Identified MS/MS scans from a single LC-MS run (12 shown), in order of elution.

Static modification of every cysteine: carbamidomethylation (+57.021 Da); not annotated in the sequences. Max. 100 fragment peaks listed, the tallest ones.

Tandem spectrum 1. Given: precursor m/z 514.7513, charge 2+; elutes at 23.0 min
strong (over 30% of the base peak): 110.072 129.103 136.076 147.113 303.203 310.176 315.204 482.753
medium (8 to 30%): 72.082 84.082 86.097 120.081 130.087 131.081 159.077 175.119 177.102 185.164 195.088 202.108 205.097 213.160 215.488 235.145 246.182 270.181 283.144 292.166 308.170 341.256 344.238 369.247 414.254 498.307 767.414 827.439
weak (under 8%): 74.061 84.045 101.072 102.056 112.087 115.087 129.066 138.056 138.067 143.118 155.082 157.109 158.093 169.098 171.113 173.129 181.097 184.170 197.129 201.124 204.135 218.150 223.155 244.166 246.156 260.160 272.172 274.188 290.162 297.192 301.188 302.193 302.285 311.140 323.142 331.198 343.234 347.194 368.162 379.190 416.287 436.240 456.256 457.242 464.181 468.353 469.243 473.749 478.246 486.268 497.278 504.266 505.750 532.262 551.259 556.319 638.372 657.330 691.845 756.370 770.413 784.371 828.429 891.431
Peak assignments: 110.072 -> H immonium | 482.753 -> precursor-CH4SO++ | 175.119 -> y1+ | 195.088 -> b2+ | 827.439 -> y8-CH4SO+ | 86.097 -> L/I immonium | 72.082 -> V immonium | 308.170 -> b3+ | 551.259 -> b5+ | 657.330 -> y6-CH4SO+ | 505.750 -> precursor-H2O++ | 891.431 -> y8+ | 478.246 -> y4+ | 770.413 -> y7-CH4SO+ | 290.162 -> b3-H2O+ | 84.045 -> Q-NH3 immonium | 112.087 -> R-NH3 immonium | 158.093 -> y1-NH3+ | 157.109 -> y1-H2O+ | 101.072 -> Q immonium
Call: HGIQDVGM[Oxidation]R 99%
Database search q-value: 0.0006
Precursor neutral mass: 1027.488 Da
Order not shown by the fragments: Q4-D5, V6-M8

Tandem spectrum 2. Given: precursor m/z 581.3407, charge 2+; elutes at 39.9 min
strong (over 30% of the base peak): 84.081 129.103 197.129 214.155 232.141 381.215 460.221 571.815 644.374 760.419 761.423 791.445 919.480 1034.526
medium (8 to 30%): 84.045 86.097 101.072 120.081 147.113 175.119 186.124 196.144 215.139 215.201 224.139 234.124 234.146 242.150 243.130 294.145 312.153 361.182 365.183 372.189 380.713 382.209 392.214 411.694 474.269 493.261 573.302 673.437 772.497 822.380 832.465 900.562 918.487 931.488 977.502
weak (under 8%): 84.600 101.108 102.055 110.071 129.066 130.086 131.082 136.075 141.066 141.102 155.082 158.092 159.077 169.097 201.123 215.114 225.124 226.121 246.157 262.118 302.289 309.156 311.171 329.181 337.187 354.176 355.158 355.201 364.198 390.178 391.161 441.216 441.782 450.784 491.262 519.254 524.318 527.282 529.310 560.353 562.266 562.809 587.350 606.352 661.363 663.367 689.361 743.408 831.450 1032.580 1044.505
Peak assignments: 84.081 -> K-NH3 immonium | 86.097 -> L/I immonium | 101.072 -> Q immonium | 234.124 -> a2+ | 175.119 -> y1+ | 772.497 -> y7+ | 673.437 -> y6+ | 120.081 -> F immonium | 900.562 -> y8+ | 84.045 -> Q-NH3 immonium | 101.108 -> K immonium | 390.178 -> b3+ | 689.361 -> b6+ | 560.353 -> y5+ | 262.118 -> b2+ | 158.092 -> y1-NH3+ | 661.363 -> a6+ | 450.784 -> y8++ | 524.318 -> y9++ | 441.782 -> y8-H2O++ | 246.157 -> y2+
Call: NFQVLSKVAR 90%
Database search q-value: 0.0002
Precursor neutral mass: 1160.667 Da
Order not shown by the fragments: K7-V8
Probable second peptide in the scan: QLSAPGLTSASK (2+, m/z 580.32): 147.113 -> y1+ | 234.146 -> y2+ | 242.150 -> b2+ | 329.181 -> b3+ | 392.214 -> y4+ | 493.261 -> y5+ | 663.367 -> y7+ | 760.419 -> y8+ | 918.487 -> y10+

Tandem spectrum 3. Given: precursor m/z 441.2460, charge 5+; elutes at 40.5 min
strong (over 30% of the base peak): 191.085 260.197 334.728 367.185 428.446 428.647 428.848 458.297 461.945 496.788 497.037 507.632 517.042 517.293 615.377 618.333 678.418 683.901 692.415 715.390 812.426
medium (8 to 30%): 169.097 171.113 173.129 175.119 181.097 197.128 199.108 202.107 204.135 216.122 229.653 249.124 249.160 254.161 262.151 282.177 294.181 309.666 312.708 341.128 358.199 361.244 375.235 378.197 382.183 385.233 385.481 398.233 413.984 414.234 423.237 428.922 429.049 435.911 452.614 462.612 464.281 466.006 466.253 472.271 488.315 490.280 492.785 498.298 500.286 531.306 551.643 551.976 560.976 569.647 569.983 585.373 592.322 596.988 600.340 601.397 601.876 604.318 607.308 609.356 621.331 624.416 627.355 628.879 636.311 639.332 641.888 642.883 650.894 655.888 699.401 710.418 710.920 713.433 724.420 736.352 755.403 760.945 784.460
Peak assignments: 458.297 -> y4+ | 428.647 -> precursor-CH4SO^5 13C | 618.333 -> y5+ | 191.085 -> a2+ | 428.446 -> precursor-CH4SO^5 | 260.197 -> y2+ | 428.848 -> precursor-CH4SO^5 13C2 | 309.666 -> y5++ | 724.420 -> b13++ | 229.653 -> y4++ | 361.244 -> y3+ | 378.197 -> y6++ | 429.049 -> precursor-CH4SO^5 13C3
Call: M[Oxidation]APRPTQLLRPAVHCPTIK 90%
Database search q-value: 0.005
Precursor neutral mass: 2201.194 Da
Order not shown by the fragments: M1-V13, I18-K19

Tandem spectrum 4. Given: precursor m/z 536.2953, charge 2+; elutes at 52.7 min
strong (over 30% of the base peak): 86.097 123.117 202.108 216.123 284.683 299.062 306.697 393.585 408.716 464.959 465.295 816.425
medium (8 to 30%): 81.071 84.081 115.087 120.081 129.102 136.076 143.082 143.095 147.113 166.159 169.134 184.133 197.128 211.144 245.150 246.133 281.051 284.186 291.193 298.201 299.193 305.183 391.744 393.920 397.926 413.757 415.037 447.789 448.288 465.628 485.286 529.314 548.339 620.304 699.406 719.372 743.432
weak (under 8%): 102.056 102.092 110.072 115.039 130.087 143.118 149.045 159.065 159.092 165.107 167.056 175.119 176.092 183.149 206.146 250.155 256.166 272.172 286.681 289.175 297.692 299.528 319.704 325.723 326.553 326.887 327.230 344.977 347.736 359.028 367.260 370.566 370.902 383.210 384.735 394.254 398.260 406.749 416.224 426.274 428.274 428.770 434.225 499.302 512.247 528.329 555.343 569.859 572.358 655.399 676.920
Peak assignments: 86.097 -> L/I immonium | 816.425 -> y7+ | 408.716 -> y7++ | 143.082 -> b2+ | 620.304 -> y5+ | 84.081 -> K-NH3 immonium | 129.102 -> y1-H2O+ | 115.087 -> a2+ | 719.372 -> y6+ | 147.113 -> y1+ | 305.183 -> y3+ | 256.166 -> b3+ | 434.225 -> y4+ | 512.247 -> int PVWE | 130.087 -> y1-NH3+ | 383.210 -> int PVW | 159.092 -> W immonium | 102.056 -> E immonium
Call: AALPVWEGTK 99%
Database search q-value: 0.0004
Precursor neutral mass: 1070.576 Da
Order not shown by the fragments: G8-T9

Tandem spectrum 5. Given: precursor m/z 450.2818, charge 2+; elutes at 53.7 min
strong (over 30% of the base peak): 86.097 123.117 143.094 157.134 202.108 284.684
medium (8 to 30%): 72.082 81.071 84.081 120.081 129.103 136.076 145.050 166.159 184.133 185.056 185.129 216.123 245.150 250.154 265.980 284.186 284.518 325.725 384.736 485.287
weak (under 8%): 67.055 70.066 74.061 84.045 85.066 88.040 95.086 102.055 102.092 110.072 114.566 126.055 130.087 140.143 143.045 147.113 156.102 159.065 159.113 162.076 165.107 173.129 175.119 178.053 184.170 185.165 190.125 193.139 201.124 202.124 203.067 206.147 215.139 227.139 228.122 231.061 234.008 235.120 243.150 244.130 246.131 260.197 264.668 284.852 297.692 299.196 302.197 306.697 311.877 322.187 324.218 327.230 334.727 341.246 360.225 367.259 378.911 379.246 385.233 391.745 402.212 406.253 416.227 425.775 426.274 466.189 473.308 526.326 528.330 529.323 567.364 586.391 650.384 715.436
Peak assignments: 157.134 -> a2+ | 86.097 -> L/I immonium | 84.081 -> K-NH3 immonium | 72.082 -> V immonium | 129.103 -> y1-H2O+ | 185.129 -> b2+ | 715.436 -> y7+ | 147.113 -> y1+ | 473.308 -> y5+ | 360.225 -> y4+ | 130.087 -> y1-NH3+ | 102.055 -> E immonium | 586.391 -> y6+ | 406.253 -> y8-NH3++ | 84.045 -> E-H2O immonium
Call: AIEILGGVK 90%
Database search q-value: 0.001
Precursor neutral mass: 898.549 Da
Order not shown by the fragments: A1-I2, G6-V8

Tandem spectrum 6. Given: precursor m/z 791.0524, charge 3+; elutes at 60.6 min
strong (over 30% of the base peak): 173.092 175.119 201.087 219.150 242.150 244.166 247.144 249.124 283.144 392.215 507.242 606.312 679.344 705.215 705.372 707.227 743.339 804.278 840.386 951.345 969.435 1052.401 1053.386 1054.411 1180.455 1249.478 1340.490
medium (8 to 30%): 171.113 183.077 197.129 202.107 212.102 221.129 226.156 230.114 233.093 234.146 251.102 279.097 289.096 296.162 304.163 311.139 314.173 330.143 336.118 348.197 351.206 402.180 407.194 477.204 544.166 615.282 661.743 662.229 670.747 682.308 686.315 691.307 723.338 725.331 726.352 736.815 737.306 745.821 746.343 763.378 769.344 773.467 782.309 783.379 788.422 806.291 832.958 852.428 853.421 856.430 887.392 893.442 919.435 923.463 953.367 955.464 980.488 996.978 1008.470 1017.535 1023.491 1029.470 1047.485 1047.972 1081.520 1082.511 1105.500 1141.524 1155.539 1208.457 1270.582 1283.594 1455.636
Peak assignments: 743.339 -> y7+ | 219.150 -> a2+ | 247.144 -> b2+ | 679.344 -> y7-CH4SO+ | 856.430 -> y8+ | 615.282 -> y5+ | 955.464 -> y17++ | 234.146 -> y2+ | 686.315 -> y6+ | 1155.539 -> y11-H2O+ | 348.197 -> b3+ | 723.338 -> b6+ | 725.331 -> y7-H2O+
Call: FVTNNFKPYSESTIGASFM[Oxidation]SK 90%
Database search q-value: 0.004
Precursor neutral mass: 2370.135 Da
Order not shown by the fragments: F1-V2, N5-F6, K7-T13, S17-M19, S20-K21

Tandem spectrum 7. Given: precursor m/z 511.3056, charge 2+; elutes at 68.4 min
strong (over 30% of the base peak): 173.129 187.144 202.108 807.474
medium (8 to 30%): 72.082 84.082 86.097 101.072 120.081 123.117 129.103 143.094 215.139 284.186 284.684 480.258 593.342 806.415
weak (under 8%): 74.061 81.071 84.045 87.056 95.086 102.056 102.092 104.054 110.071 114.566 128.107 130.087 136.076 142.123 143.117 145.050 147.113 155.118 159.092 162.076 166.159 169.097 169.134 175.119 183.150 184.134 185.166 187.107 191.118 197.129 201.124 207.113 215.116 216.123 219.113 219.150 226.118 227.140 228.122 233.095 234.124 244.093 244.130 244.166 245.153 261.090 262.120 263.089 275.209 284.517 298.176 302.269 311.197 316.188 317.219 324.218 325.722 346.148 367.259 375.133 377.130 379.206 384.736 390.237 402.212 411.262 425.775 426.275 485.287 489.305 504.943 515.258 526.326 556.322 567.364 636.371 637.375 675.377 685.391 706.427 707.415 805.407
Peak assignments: 187.144 -> a2+ | 807.474 -> y7+ | 86.097 -> L/I immonium | 215.139 -> b2+ | 120.081 -> F immonium | 593.342 -> y5+ | 480.258 -> y4+ | 706.427 -> y6+ | 74.061 -> a1+ | 175.119 -> y1+ | 316.188 -> b3+ | 298.176 -> b3-H2O+ | 379.206 -> y3+ | 411.262 -> b4-H2O+ | 197.129 -> b2-H2O+
Call: TITLLTGFR 99%
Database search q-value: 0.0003
Precursor neutral mass: 1020.597 Da
Order not shown by the fragments: T1-I2, G7-F8

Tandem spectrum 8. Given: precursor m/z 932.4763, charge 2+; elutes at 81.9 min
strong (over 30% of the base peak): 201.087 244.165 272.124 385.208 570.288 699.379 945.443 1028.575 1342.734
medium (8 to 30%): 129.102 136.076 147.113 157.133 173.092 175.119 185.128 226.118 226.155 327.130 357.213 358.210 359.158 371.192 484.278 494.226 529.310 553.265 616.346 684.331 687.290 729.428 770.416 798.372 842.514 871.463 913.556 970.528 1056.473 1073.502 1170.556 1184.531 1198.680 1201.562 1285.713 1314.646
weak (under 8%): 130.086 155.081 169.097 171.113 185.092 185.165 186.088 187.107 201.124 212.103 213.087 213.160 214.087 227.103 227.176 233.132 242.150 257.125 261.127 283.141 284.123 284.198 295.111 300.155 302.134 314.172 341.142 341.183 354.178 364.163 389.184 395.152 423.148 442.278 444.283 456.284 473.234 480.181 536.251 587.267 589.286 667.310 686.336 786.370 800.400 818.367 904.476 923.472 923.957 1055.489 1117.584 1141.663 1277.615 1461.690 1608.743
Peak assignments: 1342.734 -> y14+ | 1028.575 -> y10+ | 616.346 -> y6+ | 136.076 -> Y immonium | 1198.680 -> y12+ | 729.428 -> y7+ | 175.119 -> y1+ | 1285.713 -> y13+ | 913.556 -> y9+ | 842.514 -> y8+ | 529.310 -> y5+ | 359.158 -> b4+ | 442.278 -> y4+ | 187.107 -> b2+ | 1461.690 -> b16-H2O+ | 300.155 -> int IDA | 341.142 -> b4-H2O+ | 1141.663 -> y11+ | 302.134 -> b3+ | 923.957 -> precursor-NH3++ | 284.123 -> b3-H2O+ | 923.472 -> precursor-H2O++ | 169.097 -> b2-H2O+ | 818.367 -> b9-H2O+
Call: VSDGYGSGIDALLSSGPIR 99%
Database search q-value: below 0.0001
Precursor neutral mass: 1862.938 Da
Order not shown by the fragments: V1-S2, G16-I18

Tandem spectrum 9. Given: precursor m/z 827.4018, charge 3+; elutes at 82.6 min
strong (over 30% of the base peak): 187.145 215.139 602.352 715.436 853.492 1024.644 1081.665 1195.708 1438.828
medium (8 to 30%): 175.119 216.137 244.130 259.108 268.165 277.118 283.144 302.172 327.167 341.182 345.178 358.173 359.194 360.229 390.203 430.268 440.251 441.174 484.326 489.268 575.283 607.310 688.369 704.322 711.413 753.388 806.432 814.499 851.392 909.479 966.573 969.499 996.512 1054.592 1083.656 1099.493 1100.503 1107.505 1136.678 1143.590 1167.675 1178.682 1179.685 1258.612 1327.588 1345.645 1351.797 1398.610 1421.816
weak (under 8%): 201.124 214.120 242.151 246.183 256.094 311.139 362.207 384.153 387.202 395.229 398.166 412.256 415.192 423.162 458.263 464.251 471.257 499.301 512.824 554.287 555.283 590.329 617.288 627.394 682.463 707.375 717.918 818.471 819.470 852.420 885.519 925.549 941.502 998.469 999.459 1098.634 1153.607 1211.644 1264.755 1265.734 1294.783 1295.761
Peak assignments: 607.310 -> y5+ | 283.144 -> b4++ | 1327.588 -> y11+ | 969.499 -> b7+ | 806.432 -> b6+ | 1107.505 -> y9+ | 1398.610 -> y12+ | 1153.607 -> b9+ | 395.229 -> y3+ | 941.502 -> a7+
Call: FRNFLQYLAGYDEQQPDTFK 90%
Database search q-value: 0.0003
Precursor neutral mass: 2479.184 Da
Order not shown by the fragments: F1-F4, L5-Q6, G10-Y11, D12-Q15, P16-D17, T18-K20
Probable second peptide in the scan: TISGVNGPLVILENVK (2+, m/z 826.98): 215.139 -> b2+ | 246.183 -> y2+ | 302.172 -> b3+ | 359.194 -> b4+ | 458.263 -> b5+ | 489.268 -> y4+ | 602.352 -> y5+ | 715.436 -> y6+ | 814.499 -> y7+ | 1024.644 -> y9+ | 1081.665 -> y10+ | 1195.708 -> y11+ | 1294.783 -> y12+ | 1351.797 -> y13+ | 1438.828 -> y14+

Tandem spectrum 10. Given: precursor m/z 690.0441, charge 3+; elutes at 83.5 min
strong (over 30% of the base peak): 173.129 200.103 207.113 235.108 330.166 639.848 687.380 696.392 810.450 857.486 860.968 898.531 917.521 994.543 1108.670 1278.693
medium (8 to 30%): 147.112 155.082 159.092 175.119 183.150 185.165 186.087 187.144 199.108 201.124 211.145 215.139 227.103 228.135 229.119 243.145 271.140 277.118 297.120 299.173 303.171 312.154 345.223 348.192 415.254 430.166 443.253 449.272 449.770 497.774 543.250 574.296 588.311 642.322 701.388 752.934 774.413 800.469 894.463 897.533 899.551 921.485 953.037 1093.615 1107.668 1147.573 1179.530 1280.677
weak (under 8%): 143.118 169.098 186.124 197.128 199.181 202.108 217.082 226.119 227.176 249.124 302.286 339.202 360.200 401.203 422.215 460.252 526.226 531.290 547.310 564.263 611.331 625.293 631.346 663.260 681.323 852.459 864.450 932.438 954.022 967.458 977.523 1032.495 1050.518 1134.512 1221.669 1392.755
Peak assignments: 235.108 -> b2+ | 207.113 -> a2+ | 857.486 -> y8+ | 994.543 -> y9+ | 860.968 -> y16++ | 639.848 -> y12++ | 696.392 -> y13++ | 687.380 -> y6+ | 810.450 -> y15++ | 330.166 -> int LTD | 1278.693 -> y12+ | 917.521 -> y17++ | 175.119 -> y1+ | 752.934 -> y14++ | 201.124 -> int DI-CO | 1093.615 -> y10+ | 497.774 -> y9++ | 186.087 -> int GQ | 187.144 -> int LT-CO | 215.139 -> int LT | 443.253 -> int LTDI | 348.192 -> b3+ | 299.173 -> int IGQ | 800.469 -> y7+ | 312.154 -> int LTD-H2O | 229.119 -> int DI | 953.037 -> y18++ | 228.135 -> int QV | 199.181 -> int II-CO | 852.459 -> y16-NH3++ | 197.128 -> int LT-H2O | 217.082 -> int TD | 401.203 -> int ALTD | 977.523 -> y9-NH3+ | 1221.669 -> y11+ | 547.310 -> y10++ | 227.176 -> int II | 422.215 -> int GQVH | 564.263 -> b5+ | 531.290 -> y4+
Call: YALTDIIGQVHGIGVENLR 98%
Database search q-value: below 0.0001
Precursor neutral mass: 2067.110 Da
Order not shown by the fragments: G14-V15, E16-L18
Probable second peptide in the scan: AM[Oxidation]TDLDWAPEFNTVDGLR (3+, m/z 689.65): 345.223 -> y3+ | 460.252 -> y4+ | 774.413 -> y7+ | 921.485 -> y8+ | 1050.518 -> y9+ | 1147.573 -> y10+

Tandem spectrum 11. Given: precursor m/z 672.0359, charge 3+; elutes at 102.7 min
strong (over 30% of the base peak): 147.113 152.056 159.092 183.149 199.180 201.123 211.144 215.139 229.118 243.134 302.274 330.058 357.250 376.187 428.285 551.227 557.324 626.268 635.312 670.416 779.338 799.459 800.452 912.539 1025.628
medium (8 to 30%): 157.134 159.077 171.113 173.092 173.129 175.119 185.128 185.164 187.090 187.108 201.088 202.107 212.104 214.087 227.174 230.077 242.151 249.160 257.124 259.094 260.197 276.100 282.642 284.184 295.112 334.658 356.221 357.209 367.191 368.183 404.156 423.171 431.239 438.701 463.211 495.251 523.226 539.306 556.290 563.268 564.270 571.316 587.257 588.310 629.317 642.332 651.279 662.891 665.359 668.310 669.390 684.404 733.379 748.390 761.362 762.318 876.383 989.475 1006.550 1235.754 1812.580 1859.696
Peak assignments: 357.250 -> y3+ | 912.539 -> y8+ | 779.338 -> b6+ | 201.123 -> a2+ | 799.459 -> y7+ | 670.416 -> y6+ | 1025.628 -> y9+ | 428.285 -> y4+ | 229.118 -> b2+ | 551.227 -> int FM[Oxidation]QQ | 376.187 -> b3+ | 147.113 -> y1+ | 557.324 -> y5+ | 989.475 -> b8+ | 423.171 -> int FM[Oxidation]Q | 651.279 -> b5+ | 876.383 -> b7+ | 523.226 -> b4+ | 1235.754 -> y11+ | 762.318 -> b6-NH3+ | 260.197 -> y2+
Call: DIFM[Oxidation]QQPILLELEAPIK 99%
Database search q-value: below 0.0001
Precursor neutral mass: 2013.086 Da
Order not shown by the fragments: D1-I2

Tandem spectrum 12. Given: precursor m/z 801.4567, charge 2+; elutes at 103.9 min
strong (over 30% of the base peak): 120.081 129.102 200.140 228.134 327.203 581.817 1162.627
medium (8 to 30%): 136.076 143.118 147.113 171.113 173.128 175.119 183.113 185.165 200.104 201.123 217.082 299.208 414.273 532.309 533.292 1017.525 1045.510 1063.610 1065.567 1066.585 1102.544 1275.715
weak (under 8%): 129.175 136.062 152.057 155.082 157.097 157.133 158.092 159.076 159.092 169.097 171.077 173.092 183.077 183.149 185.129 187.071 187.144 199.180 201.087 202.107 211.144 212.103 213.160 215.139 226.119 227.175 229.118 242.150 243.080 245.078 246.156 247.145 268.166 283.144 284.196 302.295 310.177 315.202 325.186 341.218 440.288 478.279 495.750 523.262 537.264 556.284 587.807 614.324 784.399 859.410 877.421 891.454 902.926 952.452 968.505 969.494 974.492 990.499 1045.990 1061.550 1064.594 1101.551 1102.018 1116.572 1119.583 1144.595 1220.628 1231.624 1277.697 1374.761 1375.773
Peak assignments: 1162.627 -> y10+ | 327.203 -> b3+ | 120.081 -> F immonium | 228.134 -> b2+ | 581.817 -> y10++ | 200.140 -> a2+ | 1275.715 -> y11+ | 175.119 -> y1+ | 201.123 -> int VE-CO | 217.082 -> int ES | 299.208 -> a3+ | 1065.567 -> y9+ | 533.292 -> y9++ | 185.165 -> int LV-CO | 213.160 -> int LV | 784.399 -> y6+ | 229.118 -> int VE | 284.196 -> int ALV | 440.288 -> b4+ | 183.149 -> int LP-CO | 169.097 -> int PA | 310.177 -> b3-NH3+ | 185.129 -> int AL | 157.133 -> int AL-CO | 211.144 -> int LP | 556.284 -> y4+ | 158.092 -> y1-NH3+
Call: NLVLPPALVESFFR 99%
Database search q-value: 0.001
Precursor neutral mass: 1600.899 Da
Order not shown by the fragments: N1-L2, P6-L8, V9-E10, S11-F13

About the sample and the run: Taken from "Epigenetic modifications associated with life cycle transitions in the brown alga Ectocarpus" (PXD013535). The sample was prepared from Ectocarpus siliculosus. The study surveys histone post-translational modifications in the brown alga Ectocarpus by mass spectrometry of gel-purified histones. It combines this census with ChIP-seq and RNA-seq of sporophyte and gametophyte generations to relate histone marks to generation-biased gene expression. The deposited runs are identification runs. Experimental condition: strain: Ec32; material: histones from isolated nuclei; extract: acid-extracted histones, SDS-PAGE gel band, protease digest. Protein digestion was performed with trypsin. Setup: Q Exactive HF-X, HCD.